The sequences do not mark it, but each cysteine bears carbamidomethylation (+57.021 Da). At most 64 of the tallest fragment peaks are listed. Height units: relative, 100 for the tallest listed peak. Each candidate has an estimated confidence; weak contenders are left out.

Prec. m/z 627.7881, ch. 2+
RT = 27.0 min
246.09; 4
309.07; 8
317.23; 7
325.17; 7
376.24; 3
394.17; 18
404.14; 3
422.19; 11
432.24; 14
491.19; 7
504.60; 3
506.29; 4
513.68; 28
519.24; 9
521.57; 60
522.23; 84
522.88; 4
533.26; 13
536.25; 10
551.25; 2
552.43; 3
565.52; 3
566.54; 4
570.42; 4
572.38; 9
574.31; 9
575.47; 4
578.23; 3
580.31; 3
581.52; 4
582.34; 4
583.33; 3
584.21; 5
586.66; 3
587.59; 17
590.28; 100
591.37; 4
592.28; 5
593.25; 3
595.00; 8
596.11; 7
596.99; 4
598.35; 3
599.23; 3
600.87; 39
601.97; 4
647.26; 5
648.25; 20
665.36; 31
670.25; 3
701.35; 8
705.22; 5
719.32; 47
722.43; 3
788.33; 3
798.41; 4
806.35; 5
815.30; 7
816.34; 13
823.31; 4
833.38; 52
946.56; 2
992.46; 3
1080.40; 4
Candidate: D[-18.0106]NPLNEGTDAAR - moderate, 80%; something else - very low, 20%
Observed mass: 1253.562 Da
Assigned peaks:
- y6, 590.28
- y10++, 522.23
- y8, 833.38
- y7, 719.32
- b6, 665.36
- b6-NH3, 648.25
- a4, 394.17
- y4, 432.24
- y5, 533.26
- y8-NH3, 816.34
- b4, 422.19
- b5, 536.25
- b5-NH3, 519.24
- b3, 309.07
- y7-H2O, 701.35
- y3, 317.23
- y8-H2O, 815.30
- b8-NH3, 806.35
- b6-H2O, 647.26
- b7-NH3, 705.22
- y2, 246.09
- b8, 823.31
- y6 isotope, 591.37
- b11, 1080.40
- b10-NH3, 992.46
- b4-H2O, 404.14
- b7, 722.43
- y9, 946.56

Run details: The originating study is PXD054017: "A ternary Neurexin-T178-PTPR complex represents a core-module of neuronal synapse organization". The study covers Mus musculus and Rattus norvegicus. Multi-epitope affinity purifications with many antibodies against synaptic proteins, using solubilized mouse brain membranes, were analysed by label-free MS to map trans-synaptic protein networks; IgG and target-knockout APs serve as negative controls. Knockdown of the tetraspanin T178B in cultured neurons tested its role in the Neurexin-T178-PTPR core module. Conditions of this sample: material: brain membrane fraction; treatment: affinity purification with anti-CAC1A; method: Orbitrap Elite, CID top10. The digesting enzyme was trypsin. The experiment used CID for fragmentation. Fragment m/z values are accurate only to about 0.5.